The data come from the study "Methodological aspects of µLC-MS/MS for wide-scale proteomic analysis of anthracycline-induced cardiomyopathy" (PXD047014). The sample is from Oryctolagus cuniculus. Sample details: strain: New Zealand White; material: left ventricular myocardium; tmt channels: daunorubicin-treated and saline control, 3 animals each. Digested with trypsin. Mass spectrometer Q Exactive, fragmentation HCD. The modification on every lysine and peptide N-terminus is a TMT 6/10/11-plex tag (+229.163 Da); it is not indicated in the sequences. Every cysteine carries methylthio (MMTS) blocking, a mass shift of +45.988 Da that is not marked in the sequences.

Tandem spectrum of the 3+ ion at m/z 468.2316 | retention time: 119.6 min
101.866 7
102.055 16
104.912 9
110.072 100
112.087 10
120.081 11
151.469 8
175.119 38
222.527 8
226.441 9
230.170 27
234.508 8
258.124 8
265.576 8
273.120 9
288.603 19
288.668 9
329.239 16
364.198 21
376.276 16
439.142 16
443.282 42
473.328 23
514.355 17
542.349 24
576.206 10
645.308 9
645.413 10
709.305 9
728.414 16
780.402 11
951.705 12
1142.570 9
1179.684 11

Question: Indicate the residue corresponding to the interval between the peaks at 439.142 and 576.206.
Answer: The separation is 137.064, consistent with histidine (H) at residue mass 137.059.

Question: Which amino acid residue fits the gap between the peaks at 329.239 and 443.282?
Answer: Delta = 114.043; match: asparagine (N) (residue mass 114.043).

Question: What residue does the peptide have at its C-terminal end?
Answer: The residue is arginine (R).

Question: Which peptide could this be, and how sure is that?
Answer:
1. VNVEGVHCDR, probability 0.99

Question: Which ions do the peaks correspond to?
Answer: {"102.055": "imm(E)", "110.072": "imm(H)", "112.087": "imm(R-NH3)", "175.119": "y1", "230.170": "intact tag", "273.120": "y2-NH3", "288.603": "y4²⁺", "329.239": "b1", "439.142": "y3", "443.282": "b2", "514.355": "a3", "542.349": "b3", "576.206": "y4", "728.414": "b5"}